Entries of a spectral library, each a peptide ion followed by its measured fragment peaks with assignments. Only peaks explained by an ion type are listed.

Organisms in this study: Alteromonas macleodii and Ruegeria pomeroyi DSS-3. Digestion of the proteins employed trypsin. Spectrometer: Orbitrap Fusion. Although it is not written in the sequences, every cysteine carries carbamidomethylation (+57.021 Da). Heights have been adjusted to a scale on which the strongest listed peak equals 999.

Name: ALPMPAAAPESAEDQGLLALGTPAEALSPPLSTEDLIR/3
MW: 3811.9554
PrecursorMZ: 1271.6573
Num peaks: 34
169.097 104 int. PA
175.119 162 y1+
229.100 46 int. PM
240.134 81 int. PAA
282.181 127 b3+
298.139 125 int. APE
311.170 74 int. PAAA
369.177 232 int. AAPE
397.191 31 int. PMPA
401.287 134 y3+
413.221 47 b4+
468.227 81 int. PMPAA
482.258 39 int. PAEAL
516.314 36 y4+
539.267 157 int. PMPAAA
569.292 102 int. PAEALS
570.815 308 y10++
652.343 43 b7+
723.386 226 b8+
746.405 32 y6+
833.437 109 y7+
1043.562 46 y9+
1123.603 78 y10-NH3+
1140.624 999 y10+
1227.656 474 y11+
1340.743 151 y12+
1351.629 38 b14+
1411.788 169 y13+
1479.672 40 b15+
1536.714 40 b16+
1708.909 432 y16+
1833.916 42 b19+
1866.981 110 y18+
1867.989 148 y18+ isotope
Est. probability: 98%

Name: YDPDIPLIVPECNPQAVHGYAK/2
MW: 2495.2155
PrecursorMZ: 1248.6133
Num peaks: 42
183.149 101 int. IP-CO
185.092 47 int. DP-CO
211.144 347 int. IP
213.087 561 int. DP
251.102 37 a2+
279.097 110 b2+
310.211 30 int. IVP
324.228 465 int. IPL
326.170 245 int. PDI
328.113 115 int. DPD
423.296 206 int. PLIV
438.234 77 y4+
441.199 69 int. DPDI
491.177 136 b4+
501.175 67 int. PECN
536.308 76 int. PDIPL
575.290 146 y5+
576.267 89 a5+
604.259 270 b5+
649.390 81 int. PDIPLI
674.358 61 y6+
735.842 56 y13++
745.395 44 y7+
785.374 42 y14++
814.396 77 b7+
927.484 78 b8+
946.987 32 y17++
947.494 72 y17++ isotope
970.510 151 y9+
1026.545 47 b9+
1244.578 57 y11+
1373.630 30 y12+
1452.675 40 y13-H2O+
1453.652 57 y13-NH3+
1470.678 999 y13+
1552.732 30 y14-NH3+
1569.745 284 y14+
1682.831 87 y15+
1795.910 35 y16+
1875.950 30 y17-NH3+
1892.968 312 y17+
1893.966 402 y17+ isotope
Est. probability: 99%